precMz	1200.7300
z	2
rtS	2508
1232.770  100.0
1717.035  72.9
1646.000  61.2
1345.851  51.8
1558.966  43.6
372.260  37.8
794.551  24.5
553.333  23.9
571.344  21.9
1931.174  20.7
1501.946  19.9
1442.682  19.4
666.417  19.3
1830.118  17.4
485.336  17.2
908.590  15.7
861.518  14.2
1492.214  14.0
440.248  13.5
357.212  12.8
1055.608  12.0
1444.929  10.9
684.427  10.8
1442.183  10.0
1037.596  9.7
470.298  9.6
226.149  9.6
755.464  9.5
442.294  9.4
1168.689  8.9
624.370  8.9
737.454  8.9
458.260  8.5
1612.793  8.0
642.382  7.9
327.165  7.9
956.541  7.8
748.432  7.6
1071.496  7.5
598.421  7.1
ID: LLSGVTIASGGVLPNINPVLLPKK, 99%
PTMs: none; Precursor error: -2.5 ppm; Share of listed intensity explained: 79%; Neutral mass: 2399.445 Da
Assigned peaks: 357.21 is LSGV internal | 372.26 is y3 | 470.30 is b5 | 553.33 is b6-H2O | 571.34 is b6 | 666.42 is b7-H2O | 684.43 is b7 | 737.45 is b8-H2O | 755.46 is b8 | 794.55 is y7 | 908.59 is y8 | 956.54 is b11 | 1037.60 is b12-H2O | 1055.61 is b12 | 1168.69 is b13 | 1232.77 is y11 | 1345.85 is y12 | 1444.93 is y13 | 1501.95 is y14 | 1558.97 is y15 | 1646.00 is y16 | 1717.04 is y17 | 1830.12 is y18 | 1931.17 is y19

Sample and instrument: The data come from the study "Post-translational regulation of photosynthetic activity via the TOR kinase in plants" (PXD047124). The biological material was derived from Nicotiana benthamiana. Conditions of this sample: material: leaf; treatment: vehicle (DMSO). Peptides were generated by digestion with trypsin. Spectra were acquired by HCD fragmentation; the instrument was Q Exactive.